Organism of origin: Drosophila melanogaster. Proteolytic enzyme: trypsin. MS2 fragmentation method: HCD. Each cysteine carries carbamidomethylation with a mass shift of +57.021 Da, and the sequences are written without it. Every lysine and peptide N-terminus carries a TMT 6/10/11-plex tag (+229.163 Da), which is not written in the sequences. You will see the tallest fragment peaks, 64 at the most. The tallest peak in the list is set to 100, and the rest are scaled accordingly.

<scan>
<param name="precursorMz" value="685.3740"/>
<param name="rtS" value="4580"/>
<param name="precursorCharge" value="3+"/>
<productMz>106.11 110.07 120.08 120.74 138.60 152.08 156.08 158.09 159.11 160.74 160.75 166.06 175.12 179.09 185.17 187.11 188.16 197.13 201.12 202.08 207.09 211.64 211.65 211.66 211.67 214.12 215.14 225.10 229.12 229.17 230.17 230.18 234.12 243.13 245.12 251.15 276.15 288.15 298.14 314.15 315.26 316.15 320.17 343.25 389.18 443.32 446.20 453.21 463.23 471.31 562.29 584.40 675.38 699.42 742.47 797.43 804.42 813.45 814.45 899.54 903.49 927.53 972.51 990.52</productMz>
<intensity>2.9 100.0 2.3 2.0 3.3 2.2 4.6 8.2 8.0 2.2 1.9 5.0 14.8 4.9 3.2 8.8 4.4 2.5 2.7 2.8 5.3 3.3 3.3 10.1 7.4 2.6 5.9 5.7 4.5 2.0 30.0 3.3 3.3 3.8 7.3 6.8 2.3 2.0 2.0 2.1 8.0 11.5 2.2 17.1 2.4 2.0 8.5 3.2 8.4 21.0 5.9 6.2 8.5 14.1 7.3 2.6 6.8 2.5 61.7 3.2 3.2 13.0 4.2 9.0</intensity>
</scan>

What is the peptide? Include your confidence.
1. LQLDDIHSVEIVGGSSR [0.99]

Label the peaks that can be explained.
110.07	Imm-H
158.09	y(1)-NH3
159.11	internal SV-CO
175.12	y(1)
187.11	internal SV
201.12	internal LD-CO
202.08	internal GGS
207.09	internal HS-H2O
214.12	internal VGG
215.14	internal EI-CO
225.10	internal HS
229.12	internal LD
230.17	cleaved tag
243.13	internal EI
245.12	y(2)-NH3
251.15	internal IH
298.14	internal SVE-H2O
315.26	a(1)
316.15	internal SVE
343.25	b(1)
389.18	y(4)-NH3
443.32	a(2)
446.20	y(5)-NH3
453.21	internal DIHS
463.23	y(5)
471.31	b(2)
562.29	y(6)
584.40	b(3)
675.38	y(7)
699.42	b(4)
797.43	b(5)-NH3
804.42	y(8)
814.45	b(5)
899.54	a(6)
903.49	y(9)
927.53	b(6)
972.51	y(10)-H2O
990.52	y(10)

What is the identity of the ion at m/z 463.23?
That peak, m/z 463.23, is y(5): the last 5 residues (GGSSR), charge 1+.